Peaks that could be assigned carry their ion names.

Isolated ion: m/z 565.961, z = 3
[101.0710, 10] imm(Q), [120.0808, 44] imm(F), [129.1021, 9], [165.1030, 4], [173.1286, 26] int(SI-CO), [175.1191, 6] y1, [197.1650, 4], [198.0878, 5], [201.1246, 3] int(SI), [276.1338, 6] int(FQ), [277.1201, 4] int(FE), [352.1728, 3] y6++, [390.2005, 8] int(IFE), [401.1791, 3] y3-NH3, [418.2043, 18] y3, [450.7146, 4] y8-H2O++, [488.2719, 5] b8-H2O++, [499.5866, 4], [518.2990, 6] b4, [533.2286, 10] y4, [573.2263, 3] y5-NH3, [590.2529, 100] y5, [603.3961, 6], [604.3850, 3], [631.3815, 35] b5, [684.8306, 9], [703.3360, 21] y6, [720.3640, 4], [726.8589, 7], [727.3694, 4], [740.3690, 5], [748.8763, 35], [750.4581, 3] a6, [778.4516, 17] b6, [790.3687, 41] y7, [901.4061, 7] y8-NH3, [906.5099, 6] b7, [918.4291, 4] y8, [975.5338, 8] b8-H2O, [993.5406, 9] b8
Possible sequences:
* KIFEIFQSIGDNER - 99%
Elemental formula: C76H118N20O24
Intensity explained: 81%
Bond coverage: 9 of 13
From protein: histidine kinase (Celly_1239, F0RGN8)
Location: 605-618
Neutral mass: 1694.861 Da

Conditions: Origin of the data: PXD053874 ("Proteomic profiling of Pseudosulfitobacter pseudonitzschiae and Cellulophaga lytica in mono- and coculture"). Organisms in this study: Cellulophaga lytica and Pseudosulfitobacter pseudonitzschiae. Recorded for this sample: material: cells from agar colonies; medium: RMAR agar (1.2% agar). Cleaved with trypsin. These are HCD spectra acquired on Orbitrap Exploris 480.